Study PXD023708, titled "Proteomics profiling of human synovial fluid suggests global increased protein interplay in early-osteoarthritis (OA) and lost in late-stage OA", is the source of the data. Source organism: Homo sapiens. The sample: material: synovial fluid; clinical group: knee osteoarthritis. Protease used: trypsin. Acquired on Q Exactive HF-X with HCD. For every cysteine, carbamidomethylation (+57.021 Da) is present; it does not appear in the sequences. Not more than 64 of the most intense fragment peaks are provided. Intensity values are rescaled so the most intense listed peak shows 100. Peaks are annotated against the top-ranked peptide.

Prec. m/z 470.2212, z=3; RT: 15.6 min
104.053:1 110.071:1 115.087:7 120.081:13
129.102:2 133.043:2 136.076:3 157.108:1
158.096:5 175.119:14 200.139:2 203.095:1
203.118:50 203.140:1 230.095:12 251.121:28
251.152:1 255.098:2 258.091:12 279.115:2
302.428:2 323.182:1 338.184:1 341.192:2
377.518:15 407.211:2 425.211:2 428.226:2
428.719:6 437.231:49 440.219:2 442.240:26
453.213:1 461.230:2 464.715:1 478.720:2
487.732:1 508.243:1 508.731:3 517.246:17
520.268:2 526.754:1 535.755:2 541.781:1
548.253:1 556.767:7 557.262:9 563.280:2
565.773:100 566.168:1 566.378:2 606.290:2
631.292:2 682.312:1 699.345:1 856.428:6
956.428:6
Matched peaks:
y1: 175.119
y5: 563.280
y8 2+: 437.231
y9 2+: 517.246
y10 2+: 565.773
y10 3+: 377.518
y11 2+: 631.292
b2: 279.115
y1-H2O: 157.108
y8-NH3: 856.428
y8-NH3 2+: 428.719
y9-NH3 2+: 508.731
y10-NH3 2+: 557.262
a2: 251.121
internal PC-CO: 230.095
internal PC: 258.091
imm(M): 104.053
imm(H): 110.071
imm(F): 120.081
imm(C(cam)): 133.043
Candidate: FMPCPGRGHGHR
Estimated confidence: 0.99
Chemical formula: C59H89N23O14S2
Monoisotopic mass: 1407.6401 Da
Mass error: +1.2 ppm
Explained intensity: 66%
Backbone bonds with an ion: 6 of 11
Species: Homo sapiens
Measured neutral mass: 1407.642 Da
Termini: one end was not made by the enzyme